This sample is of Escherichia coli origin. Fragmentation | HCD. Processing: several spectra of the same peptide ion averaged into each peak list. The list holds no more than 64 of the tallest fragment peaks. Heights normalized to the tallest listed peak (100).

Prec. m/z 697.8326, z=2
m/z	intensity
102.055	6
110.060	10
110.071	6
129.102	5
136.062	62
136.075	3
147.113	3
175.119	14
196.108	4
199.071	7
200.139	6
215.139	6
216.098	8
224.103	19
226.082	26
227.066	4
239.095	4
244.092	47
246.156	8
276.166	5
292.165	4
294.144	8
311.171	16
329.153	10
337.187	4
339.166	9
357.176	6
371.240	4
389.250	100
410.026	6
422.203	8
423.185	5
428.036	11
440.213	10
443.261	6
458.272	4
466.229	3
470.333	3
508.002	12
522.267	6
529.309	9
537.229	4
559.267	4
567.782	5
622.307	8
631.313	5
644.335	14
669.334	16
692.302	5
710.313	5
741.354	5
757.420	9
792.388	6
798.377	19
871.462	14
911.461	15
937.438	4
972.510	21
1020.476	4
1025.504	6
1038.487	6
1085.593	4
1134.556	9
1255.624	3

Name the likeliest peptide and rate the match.
ENITNLDAC[Dioxidation]ITR - 0.99

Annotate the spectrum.
a1+ at 102.055; y1+ at 175.119; internal IT at 215.139; a2+ at 216.098; b2-H2O+ at 226.082; b2-NH3+ at 227.066; b2+ at 244.092; y2+ at 276.166; b3-H2O+ at 339.166; b3+ at 357.176; y3-H2O+ at 371.240; y3+ at 389.250; b4-H2O+ at 440.213; y10-NH3++ at 567.782; y6-H2O+ at 692.302; y6+ at 710.313; y8+ at 937.438; y9-H2O+ at 1020.476; y9+ at 1038.487

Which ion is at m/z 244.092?
m/z 244.092: b2+, the first 2 residues (EN), charge 1+.

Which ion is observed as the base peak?
The peak at m/z 389.250 is assigned to y3+, which represents the last 3 residues (ITR), charge 1+.